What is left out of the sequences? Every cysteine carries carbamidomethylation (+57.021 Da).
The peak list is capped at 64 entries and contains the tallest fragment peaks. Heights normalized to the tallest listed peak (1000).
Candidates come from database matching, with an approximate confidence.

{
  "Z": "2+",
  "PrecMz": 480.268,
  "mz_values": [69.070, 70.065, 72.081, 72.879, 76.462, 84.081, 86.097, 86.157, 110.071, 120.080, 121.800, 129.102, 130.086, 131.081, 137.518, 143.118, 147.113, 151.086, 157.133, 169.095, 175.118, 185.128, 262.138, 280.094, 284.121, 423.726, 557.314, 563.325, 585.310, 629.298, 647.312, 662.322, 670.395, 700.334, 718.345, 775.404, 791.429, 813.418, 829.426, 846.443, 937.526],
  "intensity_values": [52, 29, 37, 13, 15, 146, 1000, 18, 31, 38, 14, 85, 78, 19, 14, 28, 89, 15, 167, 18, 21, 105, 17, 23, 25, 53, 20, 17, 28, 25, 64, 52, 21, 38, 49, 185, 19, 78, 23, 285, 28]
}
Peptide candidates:
1) IAIQHLDK and a sodium ion in place of a proton (+21.982 Da), position not fixed by the fragments (confidence 90%)
Observed mass: 958.521 Da
Matched peaks: 147.11: y1, 284.12: y2, 662.32: y5, 775.40: y6, 846.44: y7, 423.73: y7++, 185.13: b2, 563.33: b5, 813.42: b7, 129.10: y1-H2O, 130.09: y1-NH3, 829.43: y7-NH3, 157.13: a2, 84.08: immonium K-NH3, 86.10: immonium L/I, 110.07: immonium H

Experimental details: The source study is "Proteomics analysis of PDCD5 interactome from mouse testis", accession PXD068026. The sample analysed here came from Mus musculus. The sample: material: testis; genotype: wild type; extract: PDCD5 immunoprecipitate. The proteins had been digested by trypsin. Spectrometer: Q Exactive Plus. Charge deconvolution was applied to those fragments whose charge was readable.